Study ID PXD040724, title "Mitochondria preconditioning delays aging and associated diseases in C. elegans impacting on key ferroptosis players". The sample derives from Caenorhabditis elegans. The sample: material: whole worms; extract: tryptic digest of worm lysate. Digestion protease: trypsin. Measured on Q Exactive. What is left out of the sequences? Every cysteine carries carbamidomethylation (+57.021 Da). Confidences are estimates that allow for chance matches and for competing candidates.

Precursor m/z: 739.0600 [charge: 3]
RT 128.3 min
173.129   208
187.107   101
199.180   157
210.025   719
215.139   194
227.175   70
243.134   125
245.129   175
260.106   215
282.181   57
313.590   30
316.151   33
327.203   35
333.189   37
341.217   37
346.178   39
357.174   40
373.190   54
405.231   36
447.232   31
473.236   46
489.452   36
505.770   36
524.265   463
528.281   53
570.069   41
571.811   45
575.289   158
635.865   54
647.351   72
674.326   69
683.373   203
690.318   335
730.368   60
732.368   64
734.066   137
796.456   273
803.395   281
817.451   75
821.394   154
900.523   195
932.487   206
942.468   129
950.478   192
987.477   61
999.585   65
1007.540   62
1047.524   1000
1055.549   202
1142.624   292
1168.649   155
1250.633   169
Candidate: VCLPTKNELLPFLDQNASR (99%)
Modifications: only the fixed ones
Chemical formula: C97H159N27O30S
Mass error: +5.2 ppm
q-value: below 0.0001
Species: Caenorhabditis elegans
Measured neutral mass: 2214.158 Da
Order not shown by the fragments: V1-C2, P4-E8, A17-R19
Ion assignments: 333.189 y3; 447.232 y4; 575.289 y5; 690.318 y6; 803.395 y7; 950.478 y8; 1047.524 y9; 524.265 y9²⁺; 260.106 b2; 373.190 b3; 942.468 b8; 1055.549 b9; 528.281 b9²⁺; 1168.649 b10; 245.129 y2-NH3; 571.811 y10-H2O²⁺; 199.180 int. LL-CO; 215.139 int. EL-CO; 227.175 int. LL; 243.134 int. EL; 327.203 int. PTK; 357.174 int. NEL; 473.236 int. TKNE; 683.373 int. PTKNEL